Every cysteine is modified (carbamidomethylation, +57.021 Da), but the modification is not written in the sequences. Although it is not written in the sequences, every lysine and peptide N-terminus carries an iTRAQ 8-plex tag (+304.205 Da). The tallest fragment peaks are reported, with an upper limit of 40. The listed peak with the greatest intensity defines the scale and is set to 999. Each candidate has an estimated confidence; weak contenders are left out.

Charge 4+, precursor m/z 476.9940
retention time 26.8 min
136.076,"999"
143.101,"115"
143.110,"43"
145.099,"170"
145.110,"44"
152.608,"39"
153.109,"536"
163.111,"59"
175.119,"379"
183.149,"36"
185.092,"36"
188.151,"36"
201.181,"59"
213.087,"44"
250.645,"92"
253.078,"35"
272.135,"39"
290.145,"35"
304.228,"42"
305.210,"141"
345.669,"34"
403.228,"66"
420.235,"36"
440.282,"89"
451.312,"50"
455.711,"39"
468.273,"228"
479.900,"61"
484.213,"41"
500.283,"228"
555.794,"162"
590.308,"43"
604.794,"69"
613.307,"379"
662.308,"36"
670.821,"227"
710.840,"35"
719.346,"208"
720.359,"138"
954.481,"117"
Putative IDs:
* YPDN(+0.98)RPHGYPLDR (99%)
Modifications: deamidation on N4
Molecular formula: C78[13C]7H125N24[15N]O25
Calculated monoisotopic mass: 1903.9484 Da
Error: -0.8 ppm
Matched intensity: 70%
Bond coverage: 9 of 12
Precursor neutral mass: 1903.947 Da
Residues whose order the peaks leave open: P6-Y9
Annotation:
- 136.076: Y immonium
- 175.119: y_1
- 185.092: int. PD-CO
- 213.087: int. PD
- 250.645: y_4^2
- 272.135: y_2-H2O
- 290.145: y_2
- 305.210: whole tag
- 403.228: y_3
- 440.282: a_1
- 468.273: b_1
- 479.900: y_12^3
- 484.213: int. PDN(+0.98)R
- 500.283: y_4
- 555.794: y_9^2
- 604.794: y_10-NH3^2
- 613.307: y_10^2
- 662.308: y_11-NH3^2
- 670.821: y_11^2
- 710.840: y_12-NH3^2
- 719.346: y_12^2
- 954.481: y_8

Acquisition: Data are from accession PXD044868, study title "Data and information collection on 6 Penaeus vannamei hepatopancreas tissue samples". Sample from Penaeus vannamei. Conditions of this sample: material: hepatopancreas; treatment: white spot syndrome virus infection; time: 12 h post infection. Protease for the digest: trypsin. Instrument for these spectra: Q Exactive HF.